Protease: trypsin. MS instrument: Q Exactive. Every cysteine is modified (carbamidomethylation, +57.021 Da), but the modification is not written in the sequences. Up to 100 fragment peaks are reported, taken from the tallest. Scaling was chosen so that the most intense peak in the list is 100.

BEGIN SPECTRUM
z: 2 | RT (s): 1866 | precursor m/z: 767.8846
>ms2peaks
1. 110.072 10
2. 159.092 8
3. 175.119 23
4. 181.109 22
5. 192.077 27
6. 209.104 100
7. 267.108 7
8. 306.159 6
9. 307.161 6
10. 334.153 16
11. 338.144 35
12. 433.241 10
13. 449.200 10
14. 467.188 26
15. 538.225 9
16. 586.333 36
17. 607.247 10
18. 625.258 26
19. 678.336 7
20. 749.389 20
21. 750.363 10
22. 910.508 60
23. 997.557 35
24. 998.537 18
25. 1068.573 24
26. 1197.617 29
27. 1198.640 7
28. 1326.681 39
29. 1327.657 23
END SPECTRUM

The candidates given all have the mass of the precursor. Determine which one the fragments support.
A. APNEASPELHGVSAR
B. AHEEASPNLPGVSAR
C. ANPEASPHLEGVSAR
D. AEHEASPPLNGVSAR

Answer: B, AHEEASPNLPGVSAR.

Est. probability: 0.99
Identified fragments: y1 at 175.119; y6 at 586.333; y9 at 910.508; y10 at 997.557; y11 at 1068.573; y12 at 1197.617; y13 at 1326.681; b2 at 209.104; b3 at 338.144; b4 at 467.188; b5 at 538.225; b6 at 625.258; b6-H2O at 607.247; a2 at 181.109; internal HE at 267.108; imm. H at 110.072